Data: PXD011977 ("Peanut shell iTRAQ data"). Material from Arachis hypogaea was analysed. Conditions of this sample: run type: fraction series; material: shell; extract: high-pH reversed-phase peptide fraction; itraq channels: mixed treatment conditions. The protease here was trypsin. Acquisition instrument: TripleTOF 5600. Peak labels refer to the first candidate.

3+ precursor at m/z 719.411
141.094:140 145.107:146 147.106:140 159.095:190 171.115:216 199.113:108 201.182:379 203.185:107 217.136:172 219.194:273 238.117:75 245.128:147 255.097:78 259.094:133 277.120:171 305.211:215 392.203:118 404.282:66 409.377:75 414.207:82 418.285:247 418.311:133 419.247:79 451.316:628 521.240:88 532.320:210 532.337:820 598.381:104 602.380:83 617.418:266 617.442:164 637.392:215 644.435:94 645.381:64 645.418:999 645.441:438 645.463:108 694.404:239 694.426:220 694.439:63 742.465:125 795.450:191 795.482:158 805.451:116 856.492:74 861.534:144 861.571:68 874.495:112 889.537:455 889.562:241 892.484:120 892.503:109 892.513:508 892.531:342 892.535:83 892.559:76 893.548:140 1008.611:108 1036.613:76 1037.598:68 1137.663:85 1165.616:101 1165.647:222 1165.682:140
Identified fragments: [(645.418, "b3"), (532.337, "b2"), (451.316, "y1"), (892.513, "y5"), (889.537, "b5"), (617.418, "a3"), (694.404, "y3"), (1165.647, "b7"), (637.392, "y2"), (305.211, "whole tag"), (795.450, "y4"), (245.128, "internal PF"), (742.465, "b4"), (874.495, "y5-H2O"), (1008.611, "a6"), (1036.613, "b6")]
Rank 1: [iTRAQ8plex]-LNLPFFEVPTGWK[iTRAQ8plex]
Confidence: very high, 99%
Theoretical neutral mass: 2155.2291 Da
Bonds covered: 11 of 12
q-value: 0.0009
Protein match: phosphoglucomutase (alpha-D-glucose-1,6-bisphosphate-dependent) (DS421_19g675230, A0A6B9VF09)
Location: 410-422